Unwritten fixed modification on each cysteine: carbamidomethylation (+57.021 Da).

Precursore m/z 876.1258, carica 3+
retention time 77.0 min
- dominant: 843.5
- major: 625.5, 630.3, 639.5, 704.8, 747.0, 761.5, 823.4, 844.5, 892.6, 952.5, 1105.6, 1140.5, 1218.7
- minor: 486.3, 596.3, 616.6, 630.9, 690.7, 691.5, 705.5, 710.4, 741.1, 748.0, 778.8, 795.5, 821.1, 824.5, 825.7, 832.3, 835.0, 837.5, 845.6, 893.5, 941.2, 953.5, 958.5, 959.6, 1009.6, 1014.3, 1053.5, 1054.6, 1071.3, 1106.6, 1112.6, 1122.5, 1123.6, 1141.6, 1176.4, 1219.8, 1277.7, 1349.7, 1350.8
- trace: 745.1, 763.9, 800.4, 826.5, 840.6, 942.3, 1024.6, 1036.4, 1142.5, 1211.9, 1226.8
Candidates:
1. (fo)-RQSPVNIETSHMIFDPFLTPLR | 50%
2. RQS(fo)PVNIETSHMIFDPFLTPLR | 30%
The fragments leave the site open.
Peaks accounted for, taking the likeliest candidate:
y4+: 486.3
b5+: 596.3
b11-H2O++: 630.3
b11++: 639.5
b12++: 704.8
b6+: 710.4
b13++: 761.5
a7+: 795.5
b7+: 823.4
b7+ M+1: 824.5
b14++: 835.0
y7+: 843.5
y7+ M+1: 844.5
b15++: 892.6
b16++: 941.2
b8+: 952.5
b8+ M+1: 953.5
y8+: 958.5
y8+ M+1: 959.6
b9+: 1053.5
b9+ M+1: 1054.6
y9+: 1105.6
y9+ M+1: 1106.6
b10-H2O+: 1122.5
b10+: 1140.5
b10+ M+1: 1141.6
y10+: 1218.7
y10+ M+1: 1219.8
b21++: 1226.8
b11+: 1277.7
y11+: 1349.7
y11+ M+1: 1350.8

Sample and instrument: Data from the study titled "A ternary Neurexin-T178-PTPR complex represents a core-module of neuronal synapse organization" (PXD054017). Species in the dataset: Mus musculus and Rattus norvegicus. Multi-epitope affinity purifications with many antibodies against synaptic proteins, using solubilized mouse brain membranes, were analysed by label-free MS to map trans-synaptic protein networks; IgG and target-knockout APs serve as negative controls. Knockdown of the tetraspanin T178B in cultured neurons tested its role in the Neurexin-T178-PTPR core module. Sample conditions: material: brain membrane fraction; treatment: affinity purification with anti-NRX1-3; method: Orbitrap Elite, CID top10. The protein sample was treated with trypsin for digestion. Fragmentation was done with CID. Fragment m/z values are accurate only to about 0.5.